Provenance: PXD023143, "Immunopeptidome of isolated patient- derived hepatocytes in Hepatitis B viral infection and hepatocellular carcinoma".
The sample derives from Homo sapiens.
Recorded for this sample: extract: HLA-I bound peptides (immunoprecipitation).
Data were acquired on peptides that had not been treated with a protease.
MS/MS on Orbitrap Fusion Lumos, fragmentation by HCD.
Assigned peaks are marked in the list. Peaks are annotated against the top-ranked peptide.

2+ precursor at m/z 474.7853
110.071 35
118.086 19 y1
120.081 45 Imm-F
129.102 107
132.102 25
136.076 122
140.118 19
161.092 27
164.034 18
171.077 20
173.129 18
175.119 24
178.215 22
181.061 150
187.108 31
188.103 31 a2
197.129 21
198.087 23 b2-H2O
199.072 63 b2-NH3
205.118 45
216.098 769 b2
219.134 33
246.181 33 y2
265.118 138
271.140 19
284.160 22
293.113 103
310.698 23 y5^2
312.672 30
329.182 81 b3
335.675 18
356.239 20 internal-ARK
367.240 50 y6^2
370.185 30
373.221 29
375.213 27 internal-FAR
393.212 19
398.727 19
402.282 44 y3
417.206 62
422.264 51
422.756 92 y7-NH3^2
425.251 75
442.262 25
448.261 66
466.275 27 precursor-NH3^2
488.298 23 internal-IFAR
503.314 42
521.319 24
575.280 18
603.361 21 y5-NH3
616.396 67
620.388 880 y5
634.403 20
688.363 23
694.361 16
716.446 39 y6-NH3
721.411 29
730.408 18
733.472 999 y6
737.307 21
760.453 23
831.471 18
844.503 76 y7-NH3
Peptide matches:
1. SQIFARKV	99%
Chemical formula: C43H73N13O11
Calculated monoisotopic mass: 947.5553 Da
Intensity explained: 66%
Bond coverage: 5 of 7
Taxon: Homo sapiens
Order not shown by the fragments: S1-Q2, F4-A5